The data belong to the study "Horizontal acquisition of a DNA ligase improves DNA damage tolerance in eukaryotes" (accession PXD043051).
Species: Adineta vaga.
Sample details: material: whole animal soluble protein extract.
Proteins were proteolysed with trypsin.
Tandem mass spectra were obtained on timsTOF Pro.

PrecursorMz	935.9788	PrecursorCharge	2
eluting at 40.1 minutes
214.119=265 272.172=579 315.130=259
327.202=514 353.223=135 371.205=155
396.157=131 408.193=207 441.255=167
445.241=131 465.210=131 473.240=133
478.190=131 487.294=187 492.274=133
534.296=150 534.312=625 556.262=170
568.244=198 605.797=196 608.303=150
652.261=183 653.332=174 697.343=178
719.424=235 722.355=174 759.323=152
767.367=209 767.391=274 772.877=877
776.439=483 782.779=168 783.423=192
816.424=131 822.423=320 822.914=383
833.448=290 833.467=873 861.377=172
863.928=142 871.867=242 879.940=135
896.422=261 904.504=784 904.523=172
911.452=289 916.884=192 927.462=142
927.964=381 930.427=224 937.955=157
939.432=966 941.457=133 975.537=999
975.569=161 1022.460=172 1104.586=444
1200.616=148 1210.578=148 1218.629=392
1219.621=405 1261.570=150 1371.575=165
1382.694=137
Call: INVYYNEAAGGK(cam)YVPR
Confidence in the match: 0.75
Observed mass: 1869.943 Da
Peak annotations: 214.12 -> NV internal | 272.17 -> y2 | 315.13 -> NEA internal | 327.20 -> b3 | 371.21 -> AGGK(cam) internal | 473.24 -> b4-NH3 | 534.30 -> y4 | 653.33 -> b5 | 719.42 -> y5 | 767.37 -> b6 | 772.88 -> y13 2+ | 776.44 -> y6 | 816.42 -> y7-NH3 | 822.42 -> y14 2+ | 833.47 -> y7 | 896.42 -> b7 | 904.50 -> y8 | 927.46 -> p-NH3 2+ | 975.54 -> y9 | 1104.59 -> y10 | 1200.62 -> y11-H2O | 1218.63 -> y11